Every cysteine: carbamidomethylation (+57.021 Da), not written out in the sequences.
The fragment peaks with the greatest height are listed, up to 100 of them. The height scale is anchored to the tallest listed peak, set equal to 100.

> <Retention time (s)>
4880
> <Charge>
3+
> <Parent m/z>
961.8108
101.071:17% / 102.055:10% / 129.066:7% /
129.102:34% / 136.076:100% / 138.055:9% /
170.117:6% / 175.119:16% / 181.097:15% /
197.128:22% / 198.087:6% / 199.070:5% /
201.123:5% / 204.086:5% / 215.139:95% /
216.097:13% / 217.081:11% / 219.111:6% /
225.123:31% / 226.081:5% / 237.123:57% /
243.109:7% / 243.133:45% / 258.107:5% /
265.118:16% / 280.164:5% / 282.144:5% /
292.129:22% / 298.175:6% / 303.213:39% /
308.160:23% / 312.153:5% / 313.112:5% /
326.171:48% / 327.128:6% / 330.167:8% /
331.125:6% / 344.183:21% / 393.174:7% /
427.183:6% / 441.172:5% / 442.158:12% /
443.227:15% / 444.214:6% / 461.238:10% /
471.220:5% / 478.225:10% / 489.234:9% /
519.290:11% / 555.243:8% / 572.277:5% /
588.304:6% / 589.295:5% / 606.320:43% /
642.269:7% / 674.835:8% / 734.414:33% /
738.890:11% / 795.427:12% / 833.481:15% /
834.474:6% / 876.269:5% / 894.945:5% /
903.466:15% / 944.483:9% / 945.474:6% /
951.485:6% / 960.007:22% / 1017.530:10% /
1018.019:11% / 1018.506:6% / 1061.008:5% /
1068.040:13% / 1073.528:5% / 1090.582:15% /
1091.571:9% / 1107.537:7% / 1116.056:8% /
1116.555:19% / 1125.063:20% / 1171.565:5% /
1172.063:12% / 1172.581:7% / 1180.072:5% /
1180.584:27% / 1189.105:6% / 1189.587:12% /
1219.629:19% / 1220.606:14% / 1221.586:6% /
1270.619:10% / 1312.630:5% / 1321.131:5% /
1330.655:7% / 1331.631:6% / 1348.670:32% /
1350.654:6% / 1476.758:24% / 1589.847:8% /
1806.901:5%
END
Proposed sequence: ELTYQNTDLSEIKEEEQVKSTDRK (prob. 0.99)
Molecular formula: C121H199N33O48 | Monoisotopic mass: 2882.4145 Da | Precursor mass error: -1.4 ppm | Backbone bonds with an ion: 18 of 23 | Protein match: Leucine-rich repeat flightless-interacting protein 1 (LRRFIP1, Q32MZ4) | Order taken from the database: E1-L2, S10-E11, E16-Q17, T21-D22, R23-K24
Peaks accounted for:
| m/z | ion |
|---|---|
| 303.213 | y2 |
| 519.290 | y4 |
| 606.320 | y5 |
| 734.414 | y6 |
| 833.481 | y7 |
| 1090.582 | y9 |
| 1219.629 | y10 |
| 1348.670 | y11 |
| 674.835 | y11++ |
| 1476.758 | y12 |
| 738.890 | y12++ |
| 1589.847 | y13 |
| 795.427 | y13++ |
| 903.466 | y15++ |
| 960.007 | y16++ |
| 1017.530 | y17++ |
| 1068.040 | y18++ |
| 1125.063 | y19++ |
| 1189.105 | y20++ |
| 1270.619 | y21++ |
| 243.133 | b2 |
| 344.183 | b3 |
| 129.102 | y1-H2O |
| 588.304 | y5-H2O |
| 589.295 | y5-NH3 |
| 1330.655 | y11-H2O |
| 1331.631 | y11-NH3 |
| 894.945 | y15-NH3++ |
| 951.485 | y16-NH3++ |
| 1116.056 | y19-H2O++ |
| 1116.555 | y19-NH3++ |
| 1180.072 | y20-H2O++ |
| 1180.584 | y20-NH3++ |
| 1312.630 | y22-NH3++ |
| 225.123 | b2-H2O |
| 326.171 | b3-H2O |
| 489.234 | b4-H2O |
| 102.055 | a1 |
| 215.139 | a2 |
| 198.087 | int(NT-H2O) |
| 199.070 | int(TD-H2O) |
| 201.123 | int(LS) |
| 216.097 | int(NT) |
| 217.081 | int(TD) |
| 237.123 | int(TY-CO) |
| 243.109 | int(QN) |
| 258.107 | int(EQ) |
| 265.118 | int(TY) |
| 292.129 | int(YQ) |
| 312.153 | int(TDL-H2O) |
| 313.112 | int(NTD-H2O) |
| 330.167 | int(TDL) |
| 331.125 | int(NTD) |
| 393.174 | int(TYQ) |
| 101.071 | Imm-Q |
| 136.076 | Imm-Y |

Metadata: This one is from Homo sapiens. The proteins had been digested by trypsin. Fragmentation method: HCD.